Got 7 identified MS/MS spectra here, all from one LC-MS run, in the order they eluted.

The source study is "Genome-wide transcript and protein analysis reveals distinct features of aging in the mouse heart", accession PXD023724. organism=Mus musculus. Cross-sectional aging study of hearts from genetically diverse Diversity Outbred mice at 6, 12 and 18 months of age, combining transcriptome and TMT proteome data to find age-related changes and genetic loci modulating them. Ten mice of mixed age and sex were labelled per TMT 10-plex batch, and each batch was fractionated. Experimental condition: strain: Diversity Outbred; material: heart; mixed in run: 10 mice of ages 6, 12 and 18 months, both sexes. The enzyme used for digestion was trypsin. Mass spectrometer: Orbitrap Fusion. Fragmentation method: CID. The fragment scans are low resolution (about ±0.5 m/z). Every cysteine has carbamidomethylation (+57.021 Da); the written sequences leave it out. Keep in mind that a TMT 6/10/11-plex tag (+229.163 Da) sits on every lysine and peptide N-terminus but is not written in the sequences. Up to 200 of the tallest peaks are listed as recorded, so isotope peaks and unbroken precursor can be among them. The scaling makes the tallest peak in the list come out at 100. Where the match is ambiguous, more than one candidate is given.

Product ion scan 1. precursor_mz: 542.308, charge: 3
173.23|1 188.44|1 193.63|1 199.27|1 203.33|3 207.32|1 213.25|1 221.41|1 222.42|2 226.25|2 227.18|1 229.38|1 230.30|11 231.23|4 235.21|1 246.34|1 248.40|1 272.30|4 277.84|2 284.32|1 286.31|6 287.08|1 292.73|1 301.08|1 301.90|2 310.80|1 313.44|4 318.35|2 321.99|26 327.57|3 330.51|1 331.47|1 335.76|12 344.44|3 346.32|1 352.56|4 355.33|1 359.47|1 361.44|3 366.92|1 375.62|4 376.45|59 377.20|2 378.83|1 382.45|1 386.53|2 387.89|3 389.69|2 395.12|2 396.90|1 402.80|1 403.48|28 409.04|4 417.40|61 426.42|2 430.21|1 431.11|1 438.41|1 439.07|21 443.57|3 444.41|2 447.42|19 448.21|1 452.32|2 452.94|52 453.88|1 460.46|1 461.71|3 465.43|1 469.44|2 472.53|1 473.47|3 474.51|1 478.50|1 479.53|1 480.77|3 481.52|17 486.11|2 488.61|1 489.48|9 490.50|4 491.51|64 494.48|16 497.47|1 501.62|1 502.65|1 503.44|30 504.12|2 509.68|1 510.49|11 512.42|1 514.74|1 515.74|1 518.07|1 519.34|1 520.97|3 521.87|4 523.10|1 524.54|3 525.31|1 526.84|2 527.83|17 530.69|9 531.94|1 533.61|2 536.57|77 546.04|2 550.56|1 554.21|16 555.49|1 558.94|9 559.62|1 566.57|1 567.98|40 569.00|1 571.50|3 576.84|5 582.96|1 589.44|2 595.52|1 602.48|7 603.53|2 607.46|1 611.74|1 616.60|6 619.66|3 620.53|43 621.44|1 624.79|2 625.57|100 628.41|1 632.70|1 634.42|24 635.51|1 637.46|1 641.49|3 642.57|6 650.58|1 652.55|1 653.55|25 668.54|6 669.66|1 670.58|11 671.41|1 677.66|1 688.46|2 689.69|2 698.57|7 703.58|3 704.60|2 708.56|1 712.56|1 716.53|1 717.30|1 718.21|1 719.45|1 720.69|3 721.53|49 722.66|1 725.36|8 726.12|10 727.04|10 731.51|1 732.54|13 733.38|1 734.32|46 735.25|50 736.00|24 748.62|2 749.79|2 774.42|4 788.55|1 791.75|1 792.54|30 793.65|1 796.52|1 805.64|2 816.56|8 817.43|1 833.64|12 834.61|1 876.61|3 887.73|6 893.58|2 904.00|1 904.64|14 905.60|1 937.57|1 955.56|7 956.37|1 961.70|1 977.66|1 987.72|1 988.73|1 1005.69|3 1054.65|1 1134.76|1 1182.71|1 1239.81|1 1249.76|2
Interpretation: RGQVYATEDK
How sure: near certain
Marked peaks: 286.31 = b3++; 335.76 = b4++; 376.45 = y1; 386.53 = b1; 417.40 = b5++; 443.57 = b2; 452.94 = b6++; 473.47 = y2-H2O; 474.51 = y2-H2O M+1; 491.51 = y2; 494.48 = b7-H2O++; 503.44 = b7++; 527.83 = y7++; 536.57 = p-H2O+++; 558.94 = b8-H2O++; 567.98 = b8++; 571.50 = b3; 602.48 = y3-H2O; 603.53 = y3-H2O M+1; 620.53 = y3; 621.44 = y3 M+1; 625.57 = b9++; 642.57 = a4; 653.55 = b4-NH3; 670.58 = b4; 671.41 = b4 M+1; 703.58 = y4-H2O; 704.60 = y4-H2O M+1; 721.53 = y4; 722.66 = y4 M+1; 792.54 = y5; 793.65 = y5 M+1; 816.56 = b5-NH3; 817.43 = b5-NH3 M+1; 833.64 = b5; 834.61 = b5 M+1; 904.64 = b6; 905.60 = b6 M+1; 955.56 = y6; 956.37 = y6 M+1; 1005.69 = b7; 1249.76 = b9

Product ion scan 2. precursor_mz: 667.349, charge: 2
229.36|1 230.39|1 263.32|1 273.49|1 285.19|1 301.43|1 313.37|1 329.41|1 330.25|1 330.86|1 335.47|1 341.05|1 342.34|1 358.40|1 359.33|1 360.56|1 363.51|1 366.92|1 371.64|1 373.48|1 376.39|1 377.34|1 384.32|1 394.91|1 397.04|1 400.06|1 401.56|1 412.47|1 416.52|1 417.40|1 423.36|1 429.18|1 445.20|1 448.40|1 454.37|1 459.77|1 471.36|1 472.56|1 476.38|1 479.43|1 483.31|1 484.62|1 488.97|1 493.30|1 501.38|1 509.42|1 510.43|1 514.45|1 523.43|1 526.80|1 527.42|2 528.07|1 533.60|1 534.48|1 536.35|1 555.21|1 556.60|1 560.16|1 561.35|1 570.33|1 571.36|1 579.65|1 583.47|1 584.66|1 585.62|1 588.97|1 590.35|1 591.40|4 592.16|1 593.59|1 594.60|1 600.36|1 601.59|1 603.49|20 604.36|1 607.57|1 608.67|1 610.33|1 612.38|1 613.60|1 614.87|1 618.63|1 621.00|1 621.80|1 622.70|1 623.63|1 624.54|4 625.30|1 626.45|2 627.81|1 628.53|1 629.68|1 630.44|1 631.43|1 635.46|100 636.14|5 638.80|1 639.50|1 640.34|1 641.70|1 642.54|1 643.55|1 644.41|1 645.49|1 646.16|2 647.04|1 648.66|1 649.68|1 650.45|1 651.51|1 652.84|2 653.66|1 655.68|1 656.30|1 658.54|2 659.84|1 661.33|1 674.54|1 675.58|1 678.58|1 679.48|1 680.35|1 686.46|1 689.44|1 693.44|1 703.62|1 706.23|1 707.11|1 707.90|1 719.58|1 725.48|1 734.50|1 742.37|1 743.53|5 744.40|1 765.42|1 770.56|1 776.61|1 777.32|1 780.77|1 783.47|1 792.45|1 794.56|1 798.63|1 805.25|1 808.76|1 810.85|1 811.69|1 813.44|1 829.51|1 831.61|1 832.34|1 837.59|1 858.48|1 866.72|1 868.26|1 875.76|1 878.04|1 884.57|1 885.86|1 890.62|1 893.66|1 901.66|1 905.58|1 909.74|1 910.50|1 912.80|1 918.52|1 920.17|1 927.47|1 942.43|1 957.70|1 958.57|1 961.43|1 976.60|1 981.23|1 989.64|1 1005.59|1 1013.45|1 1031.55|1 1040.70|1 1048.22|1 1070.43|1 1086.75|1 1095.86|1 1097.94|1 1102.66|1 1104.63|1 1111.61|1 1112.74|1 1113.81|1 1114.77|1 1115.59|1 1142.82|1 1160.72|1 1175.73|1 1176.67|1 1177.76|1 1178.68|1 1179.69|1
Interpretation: M(+15.99)VDGYM(+15.99)K
How sure: very likely
Marked peaks: 591.40 = b3; 658.54 = p-H2O++; 743.53 = y4; 744.40 = y4 M+1

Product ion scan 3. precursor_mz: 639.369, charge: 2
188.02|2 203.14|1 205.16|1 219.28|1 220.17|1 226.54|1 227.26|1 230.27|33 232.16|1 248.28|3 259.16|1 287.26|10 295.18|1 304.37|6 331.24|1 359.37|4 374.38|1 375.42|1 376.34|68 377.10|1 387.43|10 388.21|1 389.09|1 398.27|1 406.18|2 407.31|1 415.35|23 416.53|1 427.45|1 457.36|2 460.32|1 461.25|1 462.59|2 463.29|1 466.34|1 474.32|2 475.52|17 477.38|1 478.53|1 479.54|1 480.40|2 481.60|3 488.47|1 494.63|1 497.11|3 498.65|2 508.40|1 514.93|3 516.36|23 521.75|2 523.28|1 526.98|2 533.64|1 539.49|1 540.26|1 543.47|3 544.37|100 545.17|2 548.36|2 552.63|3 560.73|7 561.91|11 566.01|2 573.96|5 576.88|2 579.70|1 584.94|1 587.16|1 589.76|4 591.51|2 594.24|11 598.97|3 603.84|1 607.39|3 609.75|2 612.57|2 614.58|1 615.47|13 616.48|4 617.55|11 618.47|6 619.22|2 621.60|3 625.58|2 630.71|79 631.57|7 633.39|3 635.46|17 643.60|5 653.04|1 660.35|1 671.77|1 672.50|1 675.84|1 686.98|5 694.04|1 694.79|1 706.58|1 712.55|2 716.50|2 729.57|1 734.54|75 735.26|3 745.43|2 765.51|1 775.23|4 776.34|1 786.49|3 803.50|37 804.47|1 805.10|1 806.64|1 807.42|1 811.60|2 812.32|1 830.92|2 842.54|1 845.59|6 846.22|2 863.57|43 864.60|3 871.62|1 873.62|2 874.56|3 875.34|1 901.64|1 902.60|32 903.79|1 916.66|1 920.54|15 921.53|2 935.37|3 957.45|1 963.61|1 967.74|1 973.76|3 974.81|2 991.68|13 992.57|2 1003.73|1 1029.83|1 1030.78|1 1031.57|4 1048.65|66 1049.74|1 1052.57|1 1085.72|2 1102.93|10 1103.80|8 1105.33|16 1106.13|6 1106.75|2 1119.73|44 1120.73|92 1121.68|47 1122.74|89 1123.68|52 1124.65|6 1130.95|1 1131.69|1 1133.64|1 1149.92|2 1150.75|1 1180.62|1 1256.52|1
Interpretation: GQEVCVK
How sure: near certain
Marked peaks: 287.26 = b1; 359.37 = y1-NH3; 376.34 = y1; 387.43 = a2; 415.35 = b2; 416.53 = b2 M+1; 475.52 = y2; 516.36 = a3; 544.37 = b3; 545.17 = b3 M+1; 615.47 = a4; 617.55 = y3-H2O; 625.58 = b4-H2O; 630.71 = p-H2O++; 635.46 = y3; 643.60 = b4; 734.54 = y4; 786.49 = b5-NH3; 803.50 = b5; 804.47 = b5 M+1; 845.59 = y5-H2O; 863.57 = y5; 864.60 = y5 M+1; 874.56 = a6; 902.60 = b6; 903.79 = b6 M+1; 991.68 = y6; 992.57 = y6 M+1

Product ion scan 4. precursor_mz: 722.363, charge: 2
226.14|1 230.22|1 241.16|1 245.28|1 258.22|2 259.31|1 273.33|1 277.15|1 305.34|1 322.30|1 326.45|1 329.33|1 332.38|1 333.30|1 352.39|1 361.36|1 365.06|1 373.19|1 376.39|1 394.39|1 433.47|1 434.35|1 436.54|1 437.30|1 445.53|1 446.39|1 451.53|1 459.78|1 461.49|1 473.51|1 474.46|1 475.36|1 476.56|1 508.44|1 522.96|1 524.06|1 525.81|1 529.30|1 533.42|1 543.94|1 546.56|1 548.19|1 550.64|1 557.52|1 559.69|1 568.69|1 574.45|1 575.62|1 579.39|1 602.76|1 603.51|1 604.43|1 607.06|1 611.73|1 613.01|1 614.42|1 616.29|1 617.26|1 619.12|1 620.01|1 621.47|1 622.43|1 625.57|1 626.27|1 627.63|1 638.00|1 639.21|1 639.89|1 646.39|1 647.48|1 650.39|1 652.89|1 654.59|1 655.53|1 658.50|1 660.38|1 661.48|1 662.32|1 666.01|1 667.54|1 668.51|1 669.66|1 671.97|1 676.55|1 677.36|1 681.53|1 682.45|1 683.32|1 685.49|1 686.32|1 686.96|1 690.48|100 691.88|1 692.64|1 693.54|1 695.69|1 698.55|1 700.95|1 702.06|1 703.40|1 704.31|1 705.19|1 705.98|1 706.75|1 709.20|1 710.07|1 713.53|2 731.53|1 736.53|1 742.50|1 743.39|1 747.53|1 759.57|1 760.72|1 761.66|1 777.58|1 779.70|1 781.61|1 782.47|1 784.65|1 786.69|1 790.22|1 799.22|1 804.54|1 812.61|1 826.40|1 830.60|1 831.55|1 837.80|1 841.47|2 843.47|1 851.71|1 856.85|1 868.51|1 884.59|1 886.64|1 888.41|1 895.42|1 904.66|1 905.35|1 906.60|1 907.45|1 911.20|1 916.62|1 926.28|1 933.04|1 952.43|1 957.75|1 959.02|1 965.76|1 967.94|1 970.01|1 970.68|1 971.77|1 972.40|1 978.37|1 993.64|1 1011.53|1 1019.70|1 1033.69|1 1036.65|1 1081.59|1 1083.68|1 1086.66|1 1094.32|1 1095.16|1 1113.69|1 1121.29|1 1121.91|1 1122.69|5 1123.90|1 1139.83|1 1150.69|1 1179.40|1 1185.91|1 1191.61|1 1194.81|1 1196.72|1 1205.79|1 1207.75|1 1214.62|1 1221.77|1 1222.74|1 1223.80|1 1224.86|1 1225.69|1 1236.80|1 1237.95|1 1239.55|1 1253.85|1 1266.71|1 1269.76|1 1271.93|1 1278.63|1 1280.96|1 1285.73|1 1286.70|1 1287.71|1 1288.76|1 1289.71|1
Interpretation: MIEGVAYEM(+15.99)R
How sure: very likely
Marked peaks: 1122.69 = b8

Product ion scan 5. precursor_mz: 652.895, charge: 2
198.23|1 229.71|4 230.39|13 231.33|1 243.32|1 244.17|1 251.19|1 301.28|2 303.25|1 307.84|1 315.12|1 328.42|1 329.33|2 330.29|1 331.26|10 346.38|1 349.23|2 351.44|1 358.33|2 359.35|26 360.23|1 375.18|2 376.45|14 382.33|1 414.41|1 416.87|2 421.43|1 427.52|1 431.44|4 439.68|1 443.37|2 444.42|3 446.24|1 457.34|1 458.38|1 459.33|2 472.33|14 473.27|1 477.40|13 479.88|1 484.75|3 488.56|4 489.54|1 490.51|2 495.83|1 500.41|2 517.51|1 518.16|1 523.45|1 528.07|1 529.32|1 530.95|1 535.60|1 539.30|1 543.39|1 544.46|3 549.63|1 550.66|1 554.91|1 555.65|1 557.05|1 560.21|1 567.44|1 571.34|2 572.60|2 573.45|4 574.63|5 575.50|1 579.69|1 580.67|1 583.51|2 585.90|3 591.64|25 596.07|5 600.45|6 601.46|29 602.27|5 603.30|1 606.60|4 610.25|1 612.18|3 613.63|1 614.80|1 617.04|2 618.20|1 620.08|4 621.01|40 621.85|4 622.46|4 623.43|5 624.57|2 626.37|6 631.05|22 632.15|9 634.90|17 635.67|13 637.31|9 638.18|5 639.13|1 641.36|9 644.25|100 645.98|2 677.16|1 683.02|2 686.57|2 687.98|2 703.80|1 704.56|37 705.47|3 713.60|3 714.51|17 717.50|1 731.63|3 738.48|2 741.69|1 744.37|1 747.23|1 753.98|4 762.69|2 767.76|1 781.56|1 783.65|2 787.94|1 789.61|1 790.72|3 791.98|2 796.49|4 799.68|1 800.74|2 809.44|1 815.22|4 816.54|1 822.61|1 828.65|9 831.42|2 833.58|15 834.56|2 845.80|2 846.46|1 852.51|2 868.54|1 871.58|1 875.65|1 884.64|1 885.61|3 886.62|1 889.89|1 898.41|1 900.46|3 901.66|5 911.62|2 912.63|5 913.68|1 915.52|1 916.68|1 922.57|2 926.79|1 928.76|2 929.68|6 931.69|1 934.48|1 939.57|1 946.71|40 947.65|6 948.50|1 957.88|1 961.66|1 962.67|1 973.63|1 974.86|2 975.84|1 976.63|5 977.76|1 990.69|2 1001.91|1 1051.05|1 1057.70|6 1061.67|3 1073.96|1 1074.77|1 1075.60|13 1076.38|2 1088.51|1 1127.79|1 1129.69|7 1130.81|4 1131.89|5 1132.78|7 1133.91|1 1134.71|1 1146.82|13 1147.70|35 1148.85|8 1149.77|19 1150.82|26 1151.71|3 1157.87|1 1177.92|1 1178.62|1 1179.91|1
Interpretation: ELELNTK
How sure: near certain
Marked peaks: 331.26 = a1; 358.33 = y1-H2O; 359.35 = b1; 360.23 = b1 M+1; 376.45 = y1; 444.42 = a2; 472.33 = b2; 473.27 = b2 M+1; 477.40 = y2; 591.64 = y3; 601.46 = b3; 602.27 = b3 M+1; 644.25 = p-H2O++; 704.56 = y4; 705.47 = y4 M+1; 714.51 = b4; 828.65 = b5; 833.58 = y5; 834.56 = y5 M+1; 901.66 = a6; 911.62 = b6-H2O; 912.63 = b6-NH3; 913.68 = b6-NH3 M+1; 928.76 = y6-H2O; 946.71 = y6; 947.65 = y6 M+1

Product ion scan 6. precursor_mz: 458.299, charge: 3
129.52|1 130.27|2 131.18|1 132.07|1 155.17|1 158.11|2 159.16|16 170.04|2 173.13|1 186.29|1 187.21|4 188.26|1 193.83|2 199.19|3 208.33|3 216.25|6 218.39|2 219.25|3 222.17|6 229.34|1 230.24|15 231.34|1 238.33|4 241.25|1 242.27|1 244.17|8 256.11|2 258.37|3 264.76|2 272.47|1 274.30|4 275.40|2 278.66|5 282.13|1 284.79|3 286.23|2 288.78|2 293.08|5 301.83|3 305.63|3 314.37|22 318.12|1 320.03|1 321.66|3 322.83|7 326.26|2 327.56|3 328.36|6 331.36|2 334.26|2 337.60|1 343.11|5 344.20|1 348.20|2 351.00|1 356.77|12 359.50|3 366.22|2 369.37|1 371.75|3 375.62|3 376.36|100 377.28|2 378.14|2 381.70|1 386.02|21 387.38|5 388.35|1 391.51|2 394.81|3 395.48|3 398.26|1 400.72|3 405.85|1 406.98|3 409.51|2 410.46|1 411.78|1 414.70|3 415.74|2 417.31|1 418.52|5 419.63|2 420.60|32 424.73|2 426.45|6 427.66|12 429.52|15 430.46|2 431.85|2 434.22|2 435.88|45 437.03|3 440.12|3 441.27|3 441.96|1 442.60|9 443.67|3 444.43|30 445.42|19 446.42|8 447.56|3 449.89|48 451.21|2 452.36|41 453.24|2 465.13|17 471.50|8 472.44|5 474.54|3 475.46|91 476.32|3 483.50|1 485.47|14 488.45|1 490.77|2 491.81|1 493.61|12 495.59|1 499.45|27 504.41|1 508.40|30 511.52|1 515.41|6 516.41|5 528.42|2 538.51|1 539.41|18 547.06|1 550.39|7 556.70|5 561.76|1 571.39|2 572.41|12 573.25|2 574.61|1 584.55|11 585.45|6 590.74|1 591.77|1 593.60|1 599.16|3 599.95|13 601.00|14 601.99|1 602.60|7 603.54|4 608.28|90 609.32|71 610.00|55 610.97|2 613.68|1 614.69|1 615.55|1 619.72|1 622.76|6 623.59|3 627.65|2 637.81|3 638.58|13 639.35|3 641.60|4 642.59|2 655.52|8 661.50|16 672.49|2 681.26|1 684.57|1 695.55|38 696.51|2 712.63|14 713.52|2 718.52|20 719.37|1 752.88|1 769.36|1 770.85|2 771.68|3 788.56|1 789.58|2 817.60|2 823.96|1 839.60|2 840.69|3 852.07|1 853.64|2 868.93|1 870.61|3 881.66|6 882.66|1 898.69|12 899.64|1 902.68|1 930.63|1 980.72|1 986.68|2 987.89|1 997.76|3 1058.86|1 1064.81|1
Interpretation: RGLVGWVK
How sure: near certain
Marked peaks: 159.16 = imm(W); 356.77 = b5++; 376.36 = y1; 377.28 = y1 M+1; 449.89 = b6++; 452.36 = p-H2O+++; 475.46 = y2; 476.32 = y2 M+1; 499.45 = b7++; 528.42 = a3; 539.41 = b3-NH3; 655.52 = b4; 661.50 = y3; 712.63 = b5; 713.52 = b5 M+1; 718.52 = y4; 719.37 = y4 M+1; 898.69 = b6; 899.64 = b6 M+1; 997.76 = b7

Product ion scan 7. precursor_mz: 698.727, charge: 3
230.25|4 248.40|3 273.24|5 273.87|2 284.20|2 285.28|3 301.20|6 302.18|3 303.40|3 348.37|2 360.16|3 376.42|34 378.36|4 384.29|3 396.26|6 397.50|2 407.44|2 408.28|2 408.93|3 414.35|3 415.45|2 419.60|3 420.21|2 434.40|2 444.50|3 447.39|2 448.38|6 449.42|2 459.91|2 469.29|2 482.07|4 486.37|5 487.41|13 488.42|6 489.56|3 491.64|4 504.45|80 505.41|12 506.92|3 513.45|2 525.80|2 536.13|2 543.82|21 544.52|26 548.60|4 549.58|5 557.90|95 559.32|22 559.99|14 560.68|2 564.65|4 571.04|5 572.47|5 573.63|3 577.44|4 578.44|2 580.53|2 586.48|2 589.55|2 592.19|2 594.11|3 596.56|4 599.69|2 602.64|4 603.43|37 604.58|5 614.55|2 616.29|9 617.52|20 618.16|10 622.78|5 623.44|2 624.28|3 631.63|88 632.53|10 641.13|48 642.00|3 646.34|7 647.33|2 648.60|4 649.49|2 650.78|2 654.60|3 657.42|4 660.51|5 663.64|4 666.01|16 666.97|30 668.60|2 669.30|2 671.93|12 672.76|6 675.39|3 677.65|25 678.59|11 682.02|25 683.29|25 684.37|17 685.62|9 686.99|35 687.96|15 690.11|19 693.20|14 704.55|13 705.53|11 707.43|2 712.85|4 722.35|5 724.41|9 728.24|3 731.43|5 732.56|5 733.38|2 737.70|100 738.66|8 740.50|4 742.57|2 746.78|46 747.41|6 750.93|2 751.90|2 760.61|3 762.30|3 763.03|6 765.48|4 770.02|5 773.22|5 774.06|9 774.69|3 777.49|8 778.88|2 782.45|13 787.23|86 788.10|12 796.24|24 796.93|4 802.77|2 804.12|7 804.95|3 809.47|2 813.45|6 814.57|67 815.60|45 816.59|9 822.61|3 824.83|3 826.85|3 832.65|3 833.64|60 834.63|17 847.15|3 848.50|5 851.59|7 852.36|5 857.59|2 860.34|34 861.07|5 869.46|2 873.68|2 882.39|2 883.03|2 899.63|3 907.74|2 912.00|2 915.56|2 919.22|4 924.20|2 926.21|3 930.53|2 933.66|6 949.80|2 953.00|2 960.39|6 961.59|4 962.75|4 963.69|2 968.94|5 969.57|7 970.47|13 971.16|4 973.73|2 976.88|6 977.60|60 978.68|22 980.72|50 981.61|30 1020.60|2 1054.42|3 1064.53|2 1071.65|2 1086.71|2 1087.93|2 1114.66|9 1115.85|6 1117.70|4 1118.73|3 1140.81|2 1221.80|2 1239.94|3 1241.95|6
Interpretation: TLQIEYHFETVQK
How sure: near certain
Marked peaks: 376.42 = y1; 444.50 = b2; 487.41 = y2-NH3; 504.45 = y2; 505.41 = y2 M+1; 544.52 = a3; 557.90 = b7++; 559.32 = y7++; 572.47 = b3; 603.43 = y3; 604.58 = y3 M+1; 631.63 = b8++; 641.13 = y8++; 686.99 = b9-H2O++; 693.20 = p-H2O+++; 704.55 = y4; 737.70 = b10-H2O++; 746.78 = b10++; 787.23 = b11-H2O++; 796.24 = b11++; 814.57 = b5; 815.60 = b5 M+1; 833.64 = y5; 834.63 = y5 M+1; 860.34 = b12++; 977.60 = b6; 978.68 = b6 M+1; 980.72 = y6; 981.61 = y6 M+1; 1114.66 = b7; 1115.85 = b7 M+1; 1117.70 = y7